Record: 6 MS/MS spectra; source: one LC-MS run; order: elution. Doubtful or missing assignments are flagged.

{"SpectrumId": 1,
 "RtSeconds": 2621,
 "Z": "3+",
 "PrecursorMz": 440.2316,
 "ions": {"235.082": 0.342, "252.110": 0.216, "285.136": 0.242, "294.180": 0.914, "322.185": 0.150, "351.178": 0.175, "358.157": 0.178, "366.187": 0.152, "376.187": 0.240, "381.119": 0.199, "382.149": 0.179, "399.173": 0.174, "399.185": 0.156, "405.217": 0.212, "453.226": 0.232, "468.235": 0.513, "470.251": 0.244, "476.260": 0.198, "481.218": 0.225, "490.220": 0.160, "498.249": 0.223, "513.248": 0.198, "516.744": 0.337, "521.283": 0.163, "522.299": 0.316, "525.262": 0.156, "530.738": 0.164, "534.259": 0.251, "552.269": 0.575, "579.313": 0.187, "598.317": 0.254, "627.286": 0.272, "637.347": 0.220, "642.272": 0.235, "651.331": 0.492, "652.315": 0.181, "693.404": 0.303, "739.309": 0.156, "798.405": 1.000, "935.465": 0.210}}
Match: [Carbamidomethyl]-LVNHFVEEFK 0.70
Observed mass: 1317.673 Da
Annotation: [(294.18, "y2"), (552.27, "y4"), (651.33, "y5"), (798.41, "y6"), (935.47, "y7"), (468.24, "y7^2+"), (525.26, "y8^2+"), (521.28, "b4"), (513.25, "b8^2+"), (405.22, "y3-H2O"), (534.26, "y4-H2O"), (516.74, "y8-NH3^2+"), (252.11, "internal NH"), (285.14, "internal HF"), (351.18, "internal VNH"), (376.19, "internal FVE"), (498.25, "internal VNHF")]

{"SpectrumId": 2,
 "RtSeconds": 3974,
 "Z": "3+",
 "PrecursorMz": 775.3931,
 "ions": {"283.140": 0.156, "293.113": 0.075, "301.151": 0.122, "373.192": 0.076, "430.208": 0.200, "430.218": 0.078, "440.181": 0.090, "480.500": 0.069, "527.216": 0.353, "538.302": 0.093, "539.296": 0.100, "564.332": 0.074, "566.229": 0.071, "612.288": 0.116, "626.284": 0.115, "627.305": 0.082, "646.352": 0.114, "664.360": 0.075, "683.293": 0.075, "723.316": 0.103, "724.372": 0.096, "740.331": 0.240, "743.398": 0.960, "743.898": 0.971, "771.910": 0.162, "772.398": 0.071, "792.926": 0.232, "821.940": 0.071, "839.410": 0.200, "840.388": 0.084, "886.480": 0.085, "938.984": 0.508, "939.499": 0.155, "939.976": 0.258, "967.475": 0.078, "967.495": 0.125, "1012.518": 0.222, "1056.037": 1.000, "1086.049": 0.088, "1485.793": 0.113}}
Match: [Carbamidomethyl]-GVSFYEVPPHLFAVADTVYR 0.40
Observed mass: 2323.157 Da
Annotation: [(538.30, "y4"), (724.37, "y6"), (646.35, "y11^2+"), (1485.79, "y13"), (743.40, "y13^2+"), (792.93, "y14^2+"), (938.98, "y16^2+"), (1012.52, "y17^2+"), (1056.04, "y18^2+"), (301.15, "b3"), (740.33, "b6"), (283.14, "b3-H2O"), (430.21, "b4-H2O"), (293.11, "internal YE"), (440.18, "internal FYE"), (527.22, "internal SFYE"), (743.90, "y13^2+ isotope")]

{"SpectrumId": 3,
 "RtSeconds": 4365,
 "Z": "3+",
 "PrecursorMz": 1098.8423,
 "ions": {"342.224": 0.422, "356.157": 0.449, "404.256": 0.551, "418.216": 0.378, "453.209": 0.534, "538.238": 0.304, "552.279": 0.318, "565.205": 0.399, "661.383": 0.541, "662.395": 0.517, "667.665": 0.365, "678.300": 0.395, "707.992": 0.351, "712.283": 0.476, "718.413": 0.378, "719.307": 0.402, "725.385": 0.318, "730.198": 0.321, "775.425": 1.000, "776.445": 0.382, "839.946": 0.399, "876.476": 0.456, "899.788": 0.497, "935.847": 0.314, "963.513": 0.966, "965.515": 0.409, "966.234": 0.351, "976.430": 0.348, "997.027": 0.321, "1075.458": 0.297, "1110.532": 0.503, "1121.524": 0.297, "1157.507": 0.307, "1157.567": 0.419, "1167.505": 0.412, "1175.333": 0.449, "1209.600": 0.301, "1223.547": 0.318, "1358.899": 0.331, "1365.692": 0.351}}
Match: [Carbamidomethyl]-FNVGEDC[Carbamidomethyl]PVFDGLFEFC[Carbamidomethyl]QLSTGGSVASAVK 0.40
Observed mass: 3293.505 Da
Annotation: [(404.26, "y4"), (661.38, "y7"), (718.41, "y8"), (775.43, "y9"), (876.48, "y10"), (963.51, "y11"), (1110.53, "y21^2+"), (418.22, "b3"), (719.31, "b6"), (1075.46, "b9")]

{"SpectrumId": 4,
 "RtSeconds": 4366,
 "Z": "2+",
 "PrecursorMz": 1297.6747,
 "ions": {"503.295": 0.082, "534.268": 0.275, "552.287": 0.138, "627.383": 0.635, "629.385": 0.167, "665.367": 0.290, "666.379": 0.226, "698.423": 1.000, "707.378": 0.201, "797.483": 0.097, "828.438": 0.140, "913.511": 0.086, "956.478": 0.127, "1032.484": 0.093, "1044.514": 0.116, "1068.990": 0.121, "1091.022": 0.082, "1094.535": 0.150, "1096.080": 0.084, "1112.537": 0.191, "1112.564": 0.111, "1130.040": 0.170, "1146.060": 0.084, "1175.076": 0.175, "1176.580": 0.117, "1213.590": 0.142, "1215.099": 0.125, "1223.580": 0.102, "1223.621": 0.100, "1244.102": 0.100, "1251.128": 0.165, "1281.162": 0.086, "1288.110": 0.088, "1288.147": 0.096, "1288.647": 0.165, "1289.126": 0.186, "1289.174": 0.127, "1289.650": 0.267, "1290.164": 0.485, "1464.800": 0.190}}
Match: [Carbamidomethyl]-LFSFLYQSSPDQVIDVAPELLR 0.40
Observed mass: 2593.335 Da
Annotation: [(627.38, "y5"), (698.42, "y6"), (797.48, "y7"), (1464.80, "y13"), (552.29, "b4"), (665.37, "b5"), (828.44, "b6"), (956.48, "b7"), (534.27, "b4-H2O"), (1112.54, "b9-H2O"), (1289.17, "precursor-NH3^2+")]

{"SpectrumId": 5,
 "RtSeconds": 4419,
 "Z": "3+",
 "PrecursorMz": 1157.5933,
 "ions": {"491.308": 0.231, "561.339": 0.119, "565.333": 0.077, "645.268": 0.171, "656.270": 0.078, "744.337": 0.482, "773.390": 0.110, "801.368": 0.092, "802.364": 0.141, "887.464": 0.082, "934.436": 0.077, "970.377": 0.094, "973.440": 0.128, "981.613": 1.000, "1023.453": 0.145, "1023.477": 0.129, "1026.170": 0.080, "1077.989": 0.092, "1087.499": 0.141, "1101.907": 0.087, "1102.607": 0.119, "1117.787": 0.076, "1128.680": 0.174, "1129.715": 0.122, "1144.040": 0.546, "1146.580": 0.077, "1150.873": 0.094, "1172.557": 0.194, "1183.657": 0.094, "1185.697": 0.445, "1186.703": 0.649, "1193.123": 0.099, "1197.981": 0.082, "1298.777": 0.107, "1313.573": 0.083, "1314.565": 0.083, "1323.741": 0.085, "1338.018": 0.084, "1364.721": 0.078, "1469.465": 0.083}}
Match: [Carbamidomethyl]-LC[Carbamidomethyl]ADGAVGPATNESPGIDYVQIGFPPLLSIVSR 0.35
Observed mass: 3469.758 Da
Annotation: [(561.34, "y5"), (981.61, "y9"), (491.31, "y9^2+"), (1128.68, "y10"), (1185.70, "y11"), (1298.78, "y12"), (645.27, "b6"), (744.34, "b7"), (801.37, "b8"), (1313.57, "b13"), (1186.70, "y11 isotope"), (1314.57, "b13 isotope")]

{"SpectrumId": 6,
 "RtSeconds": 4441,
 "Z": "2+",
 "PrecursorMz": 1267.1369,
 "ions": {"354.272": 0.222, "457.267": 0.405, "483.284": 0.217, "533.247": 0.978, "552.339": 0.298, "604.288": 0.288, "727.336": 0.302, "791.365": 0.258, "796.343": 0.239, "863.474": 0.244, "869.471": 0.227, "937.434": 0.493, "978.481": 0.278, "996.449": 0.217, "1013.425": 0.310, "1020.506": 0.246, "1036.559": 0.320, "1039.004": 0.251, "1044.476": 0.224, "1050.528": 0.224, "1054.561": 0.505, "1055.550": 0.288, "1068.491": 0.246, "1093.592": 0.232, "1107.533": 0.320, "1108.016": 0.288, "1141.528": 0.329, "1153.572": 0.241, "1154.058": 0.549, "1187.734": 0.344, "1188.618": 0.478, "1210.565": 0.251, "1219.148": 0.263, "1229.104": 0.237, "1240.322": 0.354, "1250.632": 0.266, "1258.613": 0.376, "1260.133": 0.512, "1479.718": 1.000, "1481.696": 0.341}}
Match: TLLELNNAANPAFNLFWAGWDR 0.90
Share of listed intensity explained: 39%; Bond coverage: 7 of 21; Observed mass: 2532.259 Da; Termini: one end was not made by the enzyme; Residues the ladder does not order: T1-E4, L5-A8, A9-N10, P11-N14, F16-W17, G19-R22
Annotation: [(533.25, "y4"), (604.29, "y5"), (937.43, "y7"), (1050.53, "y8"), (1479.72, "y12"), (1039.00, "y18^2+"), (457.27, "b4"), (869.47, "b8"), (1054.56, "b10"), (552.34, "b5-H2O"), (1036.56, "b10-H2O"), (1258.61, "precursor-NH3^2+")]

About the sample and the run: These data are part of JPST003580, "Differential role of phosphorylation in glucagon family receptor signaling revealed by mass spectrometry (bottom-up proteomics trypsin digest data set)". Sample source (organism): Homo sapiens. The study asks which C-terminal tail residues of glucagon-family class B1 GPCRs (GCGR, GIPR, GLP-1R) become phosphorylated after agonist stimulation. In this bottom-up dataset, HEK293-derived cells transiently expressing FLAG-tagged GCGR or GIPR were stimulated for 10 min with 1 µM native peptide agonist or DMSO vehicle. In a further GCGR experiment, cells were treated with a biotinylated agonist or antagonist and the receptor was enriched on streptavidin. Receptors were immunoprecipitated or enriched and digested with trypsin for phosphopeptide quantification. Sample conditions: strain: FreeStyle 293-F; material: cells; treatment: vehicle (DMSO); time: 10 min. Protein cleavage by trypsin.